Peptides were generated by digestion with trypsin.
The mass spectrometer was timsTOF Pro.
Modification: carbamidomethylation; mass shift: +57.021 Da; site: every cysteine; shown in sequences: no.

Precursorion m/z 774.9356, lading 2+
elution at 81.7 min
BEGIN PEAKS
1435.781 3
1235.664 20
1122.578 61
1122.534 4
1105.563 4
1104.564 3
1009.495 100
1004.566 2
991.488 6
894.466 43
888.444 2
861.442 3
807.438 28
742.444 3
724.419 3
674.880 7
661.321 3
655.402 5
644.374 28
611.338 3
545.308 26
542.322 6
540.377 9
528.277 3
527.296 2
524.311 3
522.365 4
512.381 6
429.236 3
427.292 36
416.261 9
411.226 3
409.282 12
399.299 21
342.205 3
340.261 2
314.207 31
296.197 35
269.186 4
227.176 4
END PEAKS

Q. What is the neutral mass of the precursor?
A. A neutral mass of 1547.857 Da follows from (m/z − 1.00728) × 2.

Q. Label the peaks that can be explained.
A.
- 416.261: y(3) +QLR
- 545.308: y(4) +E
- 644.374: y(5) +V
- 807.438: y(6) +Y
- 894.466: y(7) +S
- 1009.495: y(8) +D
- 1122.578: y(9) +I
- 1235.664: y(10) +L
- 674.880: y(11) 2+ +I
- 1435.781: y(12) +S
- 314.207: b(3) +LSI
- 427.292: b(4) +L
- 540.377: b(5) +I
- 655.402: b(6) +D
- 742.444: b(7) +S
- 1004.566: b(9) +YV
- 527.296: y(4)-H2O
- 528.277: y(4)-NH3
- 991.488: y(8)-H2O
- 1104.564: y(9)-H2O
- 1105.563: y(9)-NH3
- 296.197: b(3)-H2O
- 409.282: b(4)-H2O
- 522.365: b(5)-H2O
- 724.419: b(7)-H2O
- 399.299: a(4)
- 512.381: a(5)
- 227.176: int IL
- 340.261: int ILI
- 342.205: int LID
- 429.236: int LIDS

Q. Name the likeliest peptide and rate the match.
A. LSILIDSYVEQLR
Conf.: 99%

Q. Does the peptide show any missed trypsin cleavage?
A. None were missed.

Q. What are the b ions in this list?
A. b3, b4, b5, b6, b7 and b9.